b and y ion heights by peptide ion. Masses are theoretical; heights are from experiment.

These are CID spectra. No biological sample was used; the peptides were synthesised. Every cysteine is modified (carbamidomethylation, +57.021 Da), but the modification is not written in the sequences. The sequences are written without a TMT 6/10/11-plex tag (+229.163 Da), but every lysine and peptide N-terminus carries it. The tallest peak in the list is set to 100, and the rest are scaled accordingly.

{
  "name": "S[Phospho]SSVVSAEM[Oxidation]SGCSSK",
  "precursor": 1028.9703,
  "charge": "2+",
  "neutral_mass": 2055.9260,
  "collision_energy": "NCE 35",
  "data": {"376.2757": [21, "y1"],"397.1686": [11, "b1"],"463.3078": [10, "y2"],"484.2006": [2, "b2"],"550.3398": [12, "y3"],"571.2326": [3, "b3"],"601.2731": [2, "y9++"],"644.7892": [16, "y10++"],"670.3010": [10, "b4"],"694.3234": [9, "y11++"],"710.3704": [9, "y4"],"743.8576": [4, "y12++"],"767.3919": [36, "y5"],"769.3694": [62, "b5"],"787.3736": [1, "y13++"],"830.8896": [8, "y14++"],"854.4240": [37, "y6"],"856.4015": [11, "b6"],"927.4386": [4, "b7"],"1001.4594": [83, "y7"],"1056.4812": [26, "b8"],"1130.5020": [19, "y8"],"1201.5391": [24, "y9"],"1203.5166": [16, "b9"],"1288.5710": [100, "y10"],"1290.5486": [3, "b10"],"1347.5701": [3, "b11"],"1387.6395": [44, "y11"],"1486.7079": [18, "y12"],"1507.6007": [4, "b12"],"1573.7399": [11, "y13"],"1660.7720": [15, "y14"],"1681.6648": [8, "b14"]}
}

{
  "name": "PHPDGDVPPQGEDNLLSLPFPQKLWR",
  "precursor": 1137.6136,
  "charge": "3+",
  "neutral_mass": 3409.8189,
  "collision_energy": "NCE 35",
  "data": {"424.7086": [2, "b6++"],"464.2819": [17, "b2"],"474.2823": [6, "y3"],"528.8294": [8, "y6++"],"561.3347": [2, "b3"],"571.2956": [4, "b9++"],"602.3636": [6, "y7++"],"635.3249": [6, "b10++"],"650.8900": [21, "y8++"],"676.3616": [27, "b4"],"707.4321": [6, "y9++"],"728.3569": [8, "b12++"],"733.3831": [4, "b5"],"750.9481": [10, "y10++"],"785.8704": [8, "b13++"],"807.4901": [10, "y11++"],"831.5402": [8, "y4"],"842.8918": [17, "b14++"],"848.4100": [67, "b6"],"864.0321": [17, "y12++"],"899.4339": [40, "b15++"],"921.0536": [31, "y13++"],"947.4784": [77, "b7"],"955.9760": [12, "b16++"],"959.5988": [12, "y5"],"999.4919": [12, "b17++"],"1043.0884": [12, "y15++"],"1044.5311": [17, "b8"],"1056.6516": [29, "y6"],"1071.5991": [10, "y16++"],"1104.5603": [17, "b19++"],"1178.0946": [6, "b20++"],"1184.1548": [12, "y18++"],"1203.7200": [8, "y7"],"1226.6210": [6, "b21++"],"1232.6812": [58, "y19++"],"1269.6425": [12, "b10"],"1282.2153": [27, "y20++"],"1290.6503": [4, "b22++"],"1300.7727": [100, "y8"],"1326.6639": [8, "b11"],"1368.2395": [35, "y22++"],"1413.8568": [12, "y9"],"1425.7531": [4, "y23++"],"1455.7065": [8, "b12"],"1469.2792": [6, "b23++"],"1474.2794": [8, "y24++"],"1500.8888": [23, "y10"],"1525.8212": [4, "b24++"],"1542.8088": [2, "y25++"],"1570.7335": [15, "b13"],"1613.9729": [15, "y11"],"1618.8608": [15, "b25++"],"1727.0570": [4, "y12"],"1797.8605": [4, "b15"],"1841.0999": [6, "y13"]}
}

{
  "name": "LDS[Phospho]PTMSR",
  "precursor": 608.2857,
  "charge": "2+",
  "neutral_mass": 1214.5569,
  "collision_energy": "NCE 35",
  "data": {"175.1190": [2, "y1"],"262.1510": [7, "y2"],"343.2543": [4, "b1"],"393.1915": [6, "y3"],"458.2812": [36, "b2"],"494.2391": [5, "y4"],"591.2919": [100, "y5"],"625.2796": [3, "b3"],"758.2903": [11, "y6"],"873.3172": [2, "y7"],"954.4205": [3, "b6"],"1041.4525": [2, "b7"]}
}

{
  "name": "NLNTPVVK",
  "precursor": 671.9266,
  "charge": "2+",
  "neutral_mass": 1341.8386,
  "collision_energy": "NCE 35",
  "data": {"344.2131": [57, "b1"],"376.2757": [91, "y1"],"443.7816": [1, "y6++"],"457.2972": [45, "b2"],"475.3441": [70, "y2"],"571.3401": [100, "b3"],"574.4125": [10, "y3"],"769.4406": [2, "b5"],"772.5130": [54, "y5"],"868.5090": [36, "b6"],"886.5559": [54, "y6"],"967.5774": [53, "b7"],"999.6400": [33, "y7"]}
}

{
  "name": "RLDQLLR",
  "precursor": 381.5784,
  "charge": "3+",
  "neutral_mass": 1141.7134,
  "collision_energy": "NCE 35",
  "data": {"175.1190": [6, "y1"],"193.6393": [3, "b1++"],"250.1813": [1, "b2++"],"288.2030": [8, "y2"],"307.6948": [100, "b3++"],"371.7241": [8, "b4++"],"401.2871": [5, "y3"],"428.2661": [11, "b5++"],"484.8082": [19, "b6++"],"529.3456": [39, "y4"],"614.3823": [1, "b3"],"855.5250": [1, "b5"]}
}

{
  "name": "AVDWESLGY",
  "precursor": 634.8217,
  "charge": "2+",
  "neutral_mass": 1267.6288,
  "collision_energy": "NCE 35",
  "data": {"182.0812": [4, "y1"],"239.1026": [33, "y2"],"301.2073": [4, "b1"],"352.1867": [15, "y3"],"400.2757": [7, "b2"],"439.2187": [30, "y4"],"515.3027": [100, "b3"],"568.2613": [11, "y5"],"701.3820": [15, "b4"],"754.3406": [4, "y6"],"830.4246": [48, "b5"],"917.4566": [52, "b6"],"1030.5406": [74, "b7"],"1087.5621": [41, "b8"]}
}

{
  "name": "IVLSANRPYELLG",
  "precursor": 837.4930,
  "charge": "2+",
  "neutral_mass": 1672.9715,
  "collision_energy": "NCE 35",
  "data": {"343.2543": [21, "b1"],"442.3227": [22, "b2"],"492.3136": [6, "b7++"],"555.4067": [16, "b3"],"616.8353": [2, "y11++"],"622.3716": [3, "b9++"],"642.4388": [10, "b4"],"666.3695": [1, "y12++"],"686.8929": [46, "b10++"],"691.3661": [3, "y6"],"713.4759": [6, "b5"],"743.4350": [59, "b11++"],"799.9770": [100, "b12++"],"827.5188": [3, "b6"],"847.4672": [2, "y7"],"961.5101": [8, "y8"],"983.6199": [9, "b7"],"1032.5472": [10, "y9"],"1119.5793": [30, "y10"],"1232.6633": [32, "y11"],"1243.7361": [1, "b9"],"1331.7318": [29, "y12"],"1372.7786": [4, "b10"],"1485.8627": [2, "b11"]}
}

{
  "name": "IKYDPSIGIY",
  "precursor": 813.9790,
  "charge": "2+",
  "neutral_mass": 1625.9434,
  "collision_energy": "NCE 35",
  "data": {"343.2543": [2, "b1"],"465.2708": [1, "y4"],"538.3312": [1, "b5++"],"581.8472": [14, "b6++"],"638.3893": [28, "b7++"],"649.3555": [30, "y6"],"666.9000": [89, "b8++"],"700.5121": [3, "b2"],"723.4421": [100, "b9++"],"764.3825": [2, "y7"],"863.5755": [2, "b3"],"978.6024": [66, "b4"],"1162.6873": [3, "b6"],"1275.7712": [2, "b7"],"1284.7037": [2, "y9"],"1332.7927": [2, "b8"]}
}

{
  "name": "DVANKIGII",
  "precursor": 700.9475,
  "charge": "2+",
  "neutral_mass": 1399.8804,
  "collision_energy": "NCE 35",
  "data": {"345.1971": [14, "b1"],"444.2656": [7, "b2"],"493.8054": [22, "b5++"],"515.3027": [5, "b3"],"550.3474": [28, "b6++"],"578.8582": [73, "b7++"],"629.3456": [4, "b4"],"635.4002": [100, "b8++"],"772.5494": [4, "y5"],"886.5923": [6, "y6"],"957.6295": [10, "y7"],"986.6035": [2, "b5"],"1056.6979": [9, "y8"]}
}